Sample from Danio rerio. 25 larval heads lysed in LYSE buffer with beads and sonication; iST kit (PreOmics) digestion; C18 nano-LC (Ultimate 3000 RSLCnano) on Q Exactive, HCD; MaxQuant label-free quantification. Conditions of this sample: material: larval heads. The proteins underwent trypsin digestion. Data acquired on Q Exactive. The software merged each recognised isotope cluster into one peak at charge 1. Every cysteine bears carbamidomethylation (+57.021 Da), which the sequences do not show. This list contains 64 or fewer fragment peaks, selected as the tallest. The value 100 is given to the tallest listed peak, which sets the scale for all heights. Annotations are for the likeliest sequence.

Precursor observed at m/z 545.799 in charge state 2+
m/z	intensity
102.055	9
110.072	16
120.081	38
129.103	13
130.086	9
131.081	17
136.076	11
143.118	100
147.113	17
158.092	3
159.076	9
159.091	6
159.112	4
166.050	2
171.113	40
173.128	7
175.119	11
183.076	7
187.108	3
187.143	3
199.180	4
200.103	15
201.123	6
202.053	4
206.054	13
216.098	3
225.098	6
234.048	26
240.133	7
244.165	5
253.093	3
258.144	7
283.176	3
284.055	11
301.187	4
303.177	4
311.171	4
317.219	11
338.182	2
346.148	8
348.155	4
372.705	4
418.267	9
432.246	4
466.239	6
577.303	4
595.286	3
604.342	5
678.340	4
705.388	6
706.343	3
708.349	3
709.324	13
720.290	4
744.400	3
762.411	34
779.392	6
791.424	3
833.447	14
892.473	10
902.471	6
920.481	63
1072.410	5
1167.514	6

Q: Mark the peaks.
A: y1 +K (147.113), y3 +GL (317.219), y4 +T (418.267), y5 +W (604.342), y6 +T (705.388), y7 +G (762.411), y8 +A (833.447), y9 +S (920.481), b2 +AV (171.113), b3 +S (258.144), y1-H2O (129.103), y1-NH3 (130.086), y7-H2O (744.400), y7-H2O 2+ (372.705), y9-H2O (902.471), b3-H2O (240.133), b4-H2O (311.171), a2 (143.118), internal SA-CO (131.081), internal SA (159.076), internal VS-CO (159.112), internal VS (187.108), internal SAG (216.098), W immonium (159.091)

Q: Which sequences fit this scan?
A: AVSAGTWTGLK, 99%

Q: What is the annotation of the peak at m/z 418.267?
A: m/z 418.267 is identified as y4, representing the last 4 residues (TGLK), charge 1+.